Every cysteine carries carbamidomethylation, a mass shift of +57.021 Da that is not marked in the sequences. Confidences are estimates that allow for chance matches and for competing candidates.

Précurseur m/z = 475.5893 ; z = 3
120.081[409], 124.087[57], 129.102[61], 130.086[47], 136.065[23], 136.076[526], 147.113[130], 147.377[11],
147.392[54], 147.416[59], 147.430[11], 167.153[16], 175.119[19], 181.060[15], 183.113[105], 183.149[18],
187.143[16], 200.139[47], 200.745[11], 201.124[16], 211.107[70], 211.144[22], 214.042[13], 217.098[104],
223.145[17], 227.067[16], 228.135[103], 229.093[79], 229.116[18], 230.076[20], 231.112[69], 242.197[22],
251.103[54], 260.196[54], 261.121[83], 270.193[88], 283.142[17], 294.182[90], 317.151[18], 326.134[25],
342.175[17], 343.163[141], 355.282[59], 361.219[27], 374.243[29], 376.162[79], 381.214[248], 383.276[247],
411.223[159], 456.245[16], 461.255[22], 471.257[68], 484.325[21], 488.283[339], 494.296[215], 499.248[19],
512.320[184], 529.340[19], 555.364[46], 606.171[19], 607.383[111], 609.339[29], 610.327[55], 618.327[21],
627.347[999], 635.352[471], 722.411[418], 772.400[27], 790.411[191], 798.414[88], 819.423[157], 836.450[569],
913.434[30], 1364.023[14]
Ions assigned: 627.347 = b5 | 136.076 = immonium Y | 635.352 = y5 | 120.081 = immonium F | 488.283 = y4 | 383.276 = b3 | 790.411 = b6 | 512.320 = b4 | 147.113 = y1 | 228.135 = int. NL | 270.193 = b2 | 798.414 = y6 | 376.162 = int. FNN | 229.093 = int. NN | 471.257 = y4-NH3 | 129.102 = y1-H2O | 355.282 = a3 | 260.196 = y2 | 200.139 = int. NL-CO | 130.086 = y1-NH3 | 913.434 = y7 | 609.339 = b5-H2O | 374.243 = y3 | 772.400 = b6-H2O | 242.197 = a2 | 484.325 = a4 | 618.327 = y5-NH3 | 342.175 = int. NNL
First choice: RLIEDYFNNLK, 99%
Modified residues: none | Monoisotopic mass: 1423.7460 Da | Precursor error: +0.1 ppm | Explained intensity: 57% | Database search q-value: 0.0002 | Protein match: Alanyl-tRNA editing protein Aarsd1 (LOC113498042, A0A7E5VZF1)

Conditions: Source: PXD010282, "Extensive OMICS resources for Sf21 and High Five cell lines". Species in the dataset: Spodoptera frugiperda and Trichoplusia ni. Experimental condition: strain: High Five; material: cells; extract: tryptic peptides, high pH reversed-phase prefractionated; method: MaxQuant Andromeda peak list, HCD FTMS. The sample was digested using trypsin. Note that fragments of known charge are reported as if singly charged.